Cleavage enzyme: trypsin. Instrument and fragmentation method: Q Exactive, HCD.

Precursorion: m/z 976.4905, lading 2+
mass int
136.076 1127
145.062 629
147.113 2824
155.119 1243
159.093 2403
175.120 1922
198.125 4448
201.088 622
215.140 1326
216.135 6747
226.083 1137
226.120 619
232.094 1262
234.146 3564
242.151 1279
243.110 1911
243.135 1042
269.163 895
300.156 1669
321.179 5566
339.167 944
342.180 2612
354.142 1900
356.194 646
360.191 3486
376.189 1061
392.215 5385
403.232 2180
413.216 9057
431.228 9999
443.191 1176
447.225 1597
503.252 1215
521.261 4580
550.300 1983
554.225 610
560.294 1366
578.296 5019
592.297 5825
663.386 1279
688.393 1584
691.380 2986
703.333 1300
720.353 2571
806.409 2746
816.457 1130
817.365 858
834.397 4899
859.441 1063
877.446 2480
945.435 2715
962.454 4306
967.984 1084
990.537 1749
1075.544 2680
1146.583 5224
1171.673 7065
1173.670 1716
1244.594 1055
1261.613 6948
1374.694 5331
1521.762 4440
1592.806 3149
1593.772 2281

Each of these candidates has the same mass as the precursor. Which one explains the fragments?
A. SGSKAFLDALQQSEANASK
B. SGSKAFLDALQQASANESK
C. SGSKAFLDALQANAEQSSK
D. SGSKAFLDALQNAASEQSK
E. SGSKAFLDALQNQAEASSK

E.

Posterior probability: 99%
Explained peaks: 431.228 -> b(5); 413.216 -> b(5)-H2O; 1261.613 -> y(12); 216.135 -> y(2)-H2O; 592.297 -> y(6); 321.179 -> y(3); 392.215 -> y(4); 1374.694 -> y(13); 1146.583 -> y(11); 578.296 -> b(6); 834.397 -> y(8); 521.261 -> y(5); 1521.762 -> y(14); 962.454 -> y(9); 234.146 -> y(2); 360.191 -> b(4); 1592.806 -> y(15); 691.380 -> b(7); 147.113 -> y(1); 806.409 -> b(8); 945.435 -> y(9)-NH3; 1075.544 -> y(10); 342.180 -> b(4)-H2O; 720.353 -> y(7); 877.446 -> b(9); 403.232 -> a(5); 550.300 -> a(6); 243.110 -> int(QN); 990.537 -> b(10); 300.156 -> int(LDA); 447.225 -> int(AFLD); 703.333 -> y(7)-NH3; 242.151 -> int(LQ); 663.386 -> a(7); 232.094 -> b(3); 503.252 -> y(5)-H2O; 443.191 -> int(NQAE); 967.984 -> p-NH3^2; 859.441 -> b(9)-H2O; 376.189 -> int(FLD); 356.194 -> int(LQN); 145.062 -> b(2); 201.088 -> int(AE)